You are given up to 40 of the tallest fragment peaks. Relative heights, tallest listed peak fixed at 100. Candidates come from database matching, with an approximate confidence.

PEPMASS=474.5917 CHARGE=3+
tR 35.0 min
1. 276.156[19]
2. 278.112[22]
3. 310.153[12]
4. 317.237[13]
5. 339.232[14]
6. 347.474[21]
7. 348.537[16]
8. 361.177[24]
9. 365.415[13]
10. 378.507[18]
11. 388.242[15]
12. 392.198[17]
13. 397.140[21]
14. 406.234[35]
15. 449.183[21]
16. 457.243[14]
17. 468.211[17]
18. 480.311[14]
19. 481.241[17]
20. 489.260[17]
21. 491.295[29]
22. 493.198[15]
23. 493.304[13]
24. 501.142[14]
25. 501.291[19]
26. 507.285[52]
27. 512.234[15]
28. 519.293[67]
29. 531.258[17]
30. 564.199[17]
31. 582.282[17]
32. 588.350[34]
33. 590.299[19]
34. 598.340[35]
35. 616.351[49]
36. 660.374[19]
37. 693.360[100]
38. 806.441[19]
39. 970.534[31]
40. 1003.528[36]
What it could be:
1. KYNLPIWTSATK 90%
Formula: C67H104N16O18; Monoisotopic mass: 1420.7715 Da; Cleavages seen: 5 of 11; Neutral mass: 1420.753 Da; Order taken from the database: K1-L4, S9-K12
Labelled peaks:
TSAT internal	361.177
y4	406.234
y5-H2O	489.260
b4-H2O	501.291
y5	507.285
b4	519.293
b5-H2O	598.340
b5	616.351
y6	693.360
y7	806.441

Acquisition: The biological material was derived from Flavobacterium johnsoniae. The proteins were cleaved with trypsin. Recorded on timsTOF Pro.